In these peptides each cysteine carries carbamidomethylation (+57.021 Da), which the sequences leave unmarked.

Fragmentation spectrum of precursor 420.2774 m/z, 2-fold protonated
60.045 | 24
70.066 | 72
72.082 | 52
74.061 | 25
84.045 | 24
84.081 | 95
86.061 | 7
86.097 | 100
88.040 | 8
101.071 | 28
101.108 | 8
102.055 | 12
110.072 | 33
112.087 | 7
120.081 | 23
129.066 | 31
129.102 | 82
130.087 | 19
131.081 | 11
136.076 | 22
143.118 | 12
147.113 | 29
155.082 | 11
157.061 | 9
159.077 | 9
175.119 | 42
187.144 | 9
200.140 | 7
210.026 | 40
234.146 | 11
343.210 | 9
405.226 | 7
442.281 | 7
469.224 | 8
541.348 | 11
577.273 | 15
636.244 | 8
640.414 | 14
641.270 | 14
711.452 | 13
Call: KAVVVPAR
Confidence: 99%
Other possibilities: none found
Molecular formula: C38H70N12O9
Precursor mass error: +1.6 ppm
Explained intensity: 35%
Cleavages seen: 6 of 7
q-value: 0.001
Species: Homo sapiens
Precursor neutral mass: 838.540 Da
Order taken from the database: P6-A7
Assigned peaks:
K-NH3 immonium 84.081
P immonium 70.066
V immonium 72.082
y1 175.119
y6 640.414
y7 711.452
y5 541.348
y3 343.210
a1 101.108
R-NH3 immonium 112.087
y4 442.281
b2 200.140

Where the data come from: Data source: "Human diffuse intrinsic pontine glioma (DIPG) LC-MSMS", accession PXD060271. organism=Homo sapiens. The digestion used trypsin. Precursors were fragmented using HCD; instrument: Q Exactive HF.